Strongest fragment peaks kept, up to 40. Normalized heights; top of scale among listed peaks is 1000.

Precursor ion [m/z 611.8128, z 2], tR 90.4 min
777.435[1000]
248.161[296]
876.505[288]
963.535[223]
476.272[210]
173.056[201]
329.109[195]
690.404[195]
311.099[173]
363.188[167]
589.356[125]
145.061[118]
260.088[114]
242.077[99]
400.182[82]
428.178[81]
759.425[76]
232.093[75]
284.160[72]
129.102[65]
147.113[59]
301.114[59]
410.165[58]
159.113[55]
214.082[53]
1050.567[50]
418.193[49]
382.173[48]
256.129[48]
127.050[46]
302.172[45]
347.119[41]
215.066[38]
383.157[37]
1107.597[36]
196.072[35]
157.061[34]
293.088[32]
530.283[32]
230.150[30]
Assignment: N[Deamidated]GSSVSTILDTK
Estimated confidence: almost certain, 99%
Molecular formula: C50H87N13O22
Share of listed intensity explained: 81%
Cleavages seen: 11 of 11
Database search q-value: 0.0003
Source protein: MICOS complex subunit MIC10 (MIC10, Q96VH5)
Position in protein: 22-33
Precursor neutral mass: 1221.611 Da
Explained peaks: 129.10 [y1-H2O]; 145.06 [a2]; 147.11 [y1]; 173.06 [b2]; 230.15 [y2-H2O]; 232.09 [a3]; 242.08 [b3-H2O]; 248.16 [y2]; 260.09 [b3]; 284.16 [internal STI-H2O]; 302.17 [internal STI]; 329.11 [b4-H2O]; 347.12 [b4]; 363.19 [y3]; 428.18 [b5-H2O]; 476.27 [y4]; 589.36 [y5]; 690.40 [y6]; 759.43 [y7-H2O]; 777.44 [y7]; 876.51 [y8]; 963.54 [y9]; 1050.57 [y10]; 1107.60 [y11]

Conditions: Organism(s): Saccharomyces cerevisiae. Proteolytic enzyme: trypsin. Instrument | Orbitrap Exploris 480.